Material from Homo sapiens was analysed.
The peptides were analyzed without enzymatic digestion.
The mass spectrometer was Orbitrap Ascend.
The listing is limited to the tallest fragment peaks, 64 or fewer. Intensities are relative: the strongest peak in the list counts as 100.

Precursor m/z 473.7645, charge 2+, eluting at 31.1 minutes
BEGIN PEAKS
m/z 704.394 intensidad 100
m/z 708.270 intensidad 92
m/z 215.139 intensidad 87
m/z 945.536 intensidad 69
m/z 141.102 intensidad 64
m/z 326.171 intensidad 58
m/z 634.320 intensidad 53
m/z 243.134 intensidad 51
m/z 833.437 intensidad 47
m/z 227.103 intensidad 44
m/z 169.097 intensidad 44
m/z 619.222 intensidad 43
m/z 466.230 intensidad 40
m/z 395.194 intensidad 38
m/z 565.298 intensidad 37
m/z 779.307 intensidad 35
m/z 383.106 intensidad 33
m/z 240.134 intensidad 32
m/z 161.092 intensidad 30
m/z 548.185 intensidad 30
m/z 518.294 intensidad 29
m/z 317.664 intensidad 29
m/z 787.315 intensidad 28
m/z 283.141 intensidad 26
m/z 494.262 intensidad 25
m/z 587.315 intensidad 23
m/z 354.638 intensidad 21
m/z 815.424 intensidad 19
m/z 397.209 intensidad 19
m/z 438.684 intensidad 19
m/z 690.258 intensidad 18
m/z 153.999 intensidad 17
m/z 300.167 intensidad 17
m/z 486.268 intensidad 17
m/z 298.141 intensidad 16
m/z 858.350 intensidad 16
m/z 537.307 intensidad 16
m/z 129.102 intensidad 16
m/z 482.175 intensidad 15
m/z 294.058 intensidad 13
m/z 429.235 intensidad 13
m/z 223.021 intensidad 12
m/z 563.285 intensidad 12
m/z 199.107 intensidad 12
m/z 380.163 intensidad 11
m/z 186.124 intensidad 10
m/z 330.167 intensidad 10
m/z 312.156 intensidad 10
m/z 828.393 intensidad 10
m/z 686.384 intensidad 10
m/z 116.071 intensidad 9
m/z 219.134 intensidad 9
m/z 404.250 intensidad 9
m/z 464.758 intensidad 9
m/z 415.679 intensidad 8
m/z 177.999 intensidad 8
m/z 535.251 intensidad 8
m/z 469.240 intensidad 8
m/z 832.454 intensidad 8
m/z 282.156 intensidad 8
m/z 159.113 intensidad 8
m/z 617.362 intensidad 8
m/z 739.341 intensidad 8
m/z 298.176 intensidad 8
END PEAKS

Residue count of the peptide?
Its length is 9 residues.

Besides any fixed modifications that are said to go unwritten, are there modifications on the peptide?
Nope.

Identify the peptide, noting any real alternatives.
IESVNGKTV
Probability correct: 99%

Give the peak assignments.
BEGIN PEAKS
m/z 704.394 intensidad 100 y7
m/z 708.270 intensidad 92 unknown
m/z 215.139 intensidad 87 a2
m/z 945.536 intensidad 69 unknown
m/z 141.102 intensidad 64 unknown
m/z 326.171 intensidad 58 unknown
m/z 634.320 intensidad 53 unknown
m/z 243.134 intensidad 51 b2
m/z 833.437 intensidad 47 y8
m/z 227.103 intensidad 44 unknown
m/z 169.097 intensidad 44 unknown
m/z 619.222 intensidad 43 unknown
m/z 466.230 intensidad 40 unknown
m/z 395.194 intensidad 38 unknown
m/z 565.298 intensidad 37 unknown
m/z 779.307 intensidad 35 unknown
m/z 383.106 intensidad 33 unknown
m/z 240.134 intensidad 32 unknown
m/z 161.092 intensidad 30 unknown
m/z 548.185 intensidad 30 unknown
m/z 518.294 intensidad 29 y5
m/z 317.664 intensidad 29 unknown
m/z 787.315 intensidad 28 unknown
m/z 283.141 intensidad 26 unknown
m/z 494.262 intensidad 25 unknown
m/z 587.315 intensidad 23 unknown
m/z 354.638 intensidad 21 unknown
m/z 815.424 intensidad 19 y8-H2O
m/z 397.209 intensidad 19 unknown
m/z 438.684 intensidad 19 unknown
m/z 690.258 intensidad 18 unknown
m/z 153.999 intensidad 17 unknown
m/z 300.167 intensidad 17 int(NGK)
m/z 486.268 intensidad 17 unknown
m/z 298.141 intensidad 16 unknown
m/z 858.350 intensidad 16 unknown
m/z 537.307 intensidad 16 unknown
m/z 129.102 intensidad 16 unknown
m/z 482.175 intensidad 15 unknown
m/z 294.058 intensidad 13 unknown
m/z 429.235 intensidad 13 b4
m/z 223.021 intensidad 12 unknown
m/z 563.285 intensidad 12 unknown
m/z 199.107 intensidad 12 unknown
m/z 380.163 intensidad 11 unknown
m/z 186.124 intensidad 10 unknown
m/z 330.167 intensidad 10 b3
m/z 312.156 intensidad 10 b3-H2O
m/z 828.393 intensidad 10 unknown
m/z 686.384 intensidad 10 y7-H2O
m/z 116.071 intensidad 9 unknown
m/z 219.134 intensidad 9 y2
m/z 404.250 intensidad 9 y4
m/z 464.758 intensidad 9 precursor-H2O^2
m/z 415.679 intensidad 8 unknown
m/z 177.999 intensidad 8 unknown
m/z 535.251 intensidad 8 unknown
m/z 469.240 intensidad 8 unknown
m/z 832.454 intensidad 8 unknown
m/z 282.156 intensidad 8 unknown
m/z 159.113 intensidad 8 unknown
m/z 617.362 intensidad 8 y6
m/z 739.341 intensidad 8 unknown
m/z 298.176 intensidad 8 unknown
END PEAKS

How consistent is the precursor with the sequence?
theoretical_mz=473.7638; error=+1.4 ppm.

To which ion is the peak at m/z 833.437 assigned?
Peak m/z 833.437 -> y8: the last 8 residues (ESVNGKTV), charge 1+.

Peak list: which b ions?
b2, b3 and b4.

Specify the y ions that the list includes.
y2, y4, y5, y6, y7 and y8.